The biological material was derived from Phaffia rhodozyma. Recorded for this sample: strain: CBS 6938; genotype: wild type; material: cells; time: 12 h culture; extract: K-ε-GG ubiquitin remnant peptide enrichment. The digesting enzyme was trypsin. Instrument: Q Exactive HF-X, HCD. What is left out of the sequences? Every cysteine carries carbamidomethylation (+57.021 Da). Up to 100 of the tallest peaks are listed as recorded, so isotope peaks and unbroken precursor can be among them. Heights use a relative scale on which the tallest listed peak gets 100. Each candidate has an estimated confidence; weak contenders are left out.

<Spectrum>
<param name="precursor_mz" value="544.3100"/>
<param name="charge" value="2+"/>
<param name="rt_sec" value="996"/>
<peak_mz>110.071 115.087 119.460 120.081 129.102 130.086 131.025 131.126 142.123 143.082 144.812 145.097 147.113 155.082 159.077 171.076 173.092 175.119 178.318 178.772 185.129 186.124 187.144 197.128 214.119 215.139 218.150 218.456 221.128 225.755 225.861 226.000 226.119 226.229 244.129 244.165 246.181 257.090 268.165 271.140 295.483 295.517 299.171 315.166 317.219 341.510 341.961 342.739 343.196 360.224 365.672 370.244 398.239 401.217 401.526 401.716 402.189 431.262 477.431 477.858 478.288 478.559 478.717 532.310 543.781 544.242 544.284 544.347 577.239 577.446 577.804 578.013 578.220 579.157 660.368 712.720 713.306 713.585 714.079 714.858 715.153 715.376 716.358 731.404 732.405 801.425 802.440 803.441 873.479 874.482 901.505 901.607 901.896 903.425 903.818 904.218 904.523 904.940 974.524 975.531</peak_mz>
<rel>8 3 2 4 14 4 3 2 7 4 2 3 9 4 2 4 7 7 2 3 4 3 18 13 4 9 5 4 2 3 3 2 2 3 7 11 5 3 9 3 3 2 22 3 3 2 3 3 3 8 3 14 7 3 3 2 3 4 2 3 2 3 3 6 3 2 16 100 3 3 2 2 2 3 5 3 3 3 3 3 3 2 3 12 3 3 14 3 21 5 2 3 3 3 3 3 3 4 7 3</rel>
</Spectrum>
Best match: ITAAAQSQVAK
Chance of being right: 0.99
Other possibilities: none found
Modifications: none | Molecular formula: C46H82N14O16 | Calculated mass: 1086.6033 Da | Precursor mass error: +2.0 ppm | Intensity explained: 35% | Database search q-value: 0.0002 | Protein match: Acetylornithine aminotransferase (A0A0F7SP53) | Protein positions: 93-103 | Protein's organism: Phaffia rhodozyma | Precursor neutral mass: 1086.605 Da
Ions assigned:
m/z 299.171: internal QVA
m/z 873.479: y9
m/z 187.144: a2
m/z 129.102: y1-H2O
m/z 802.440: y8
m/z 197.128: b2-H2O
m/z 731.404: y7
m/z 147.113: y1
m/z 268.165: b3-H2O
m/z 215.139: b2
m/z 974.524: y10
m/z 244.129: internal TAA
m/z 532.310: y5
m/z 660.368: y6
m/z 874.482: y9 iso1
m/z 218.150: y2
m/z 214.119: internal AAA
m/z 130.086: y1-NH3
m/z 732.405: y7 iso1
m/z 315.166: internal SQV
m/z 803.441: y8 iso1
m/z 317.219: y3
m/z 975.531: y10 iso1
m/z 271.140: internal AAQ
m/z 226.119: internal TAA-H2O